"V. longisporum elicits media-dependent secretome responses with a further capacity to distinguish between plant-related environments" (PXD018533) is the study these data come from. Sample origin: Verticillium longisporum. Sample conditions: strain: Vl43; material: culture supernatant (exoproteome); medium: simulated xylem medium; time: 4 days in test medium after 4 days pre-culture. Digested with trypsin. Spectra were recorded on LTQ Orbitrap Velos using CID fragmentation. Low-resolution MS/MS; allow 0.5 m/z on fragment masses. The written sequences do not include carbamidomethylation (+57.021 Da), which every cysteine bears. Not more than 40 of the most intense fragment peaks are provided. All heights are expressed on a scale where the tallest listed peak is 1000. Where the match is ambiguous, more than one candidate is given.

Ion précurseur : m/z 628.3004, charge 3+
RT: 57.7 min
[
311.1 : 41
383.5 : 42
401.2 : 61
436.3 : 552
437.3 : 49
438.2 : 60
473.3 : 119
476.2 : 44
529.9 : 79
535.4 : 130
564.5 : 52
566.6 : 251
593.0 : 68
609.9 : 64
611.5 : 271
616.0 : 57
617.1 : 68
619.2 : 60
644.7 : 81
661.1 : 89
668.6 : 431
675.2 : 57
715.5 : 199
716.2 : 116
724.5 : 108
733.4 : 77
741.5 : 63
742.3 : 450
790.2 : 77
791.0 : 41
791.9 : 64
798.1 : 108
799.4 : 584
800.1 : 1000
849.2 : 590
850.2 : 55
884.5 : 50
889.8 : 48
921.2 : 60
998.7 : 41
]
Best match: ADVDFNYIHWSVFGGR - 99%
PTMs: none
Elemental formula: C88H119N23O24
Calculated mass: 1881.8798 Da
Explained intensity: 60%
Stretches of unproven order: A1-D2, Y7-I8, H9-S11, G14-R16
Interpreted peaks:
y14^2+ 849.2
y13^2+ 799.4
y4 436.3
y12^2+ 742.3
y11^2+ 668.6
y10^2+ 611.5
y14^3+ 566.6
b12-H2O^2+ 715.5
y5 535.4
y8^2+ 473.3
b12^2+ 724.5
b13^2+ 798.1
b4 401.2
y4 M+1 437.3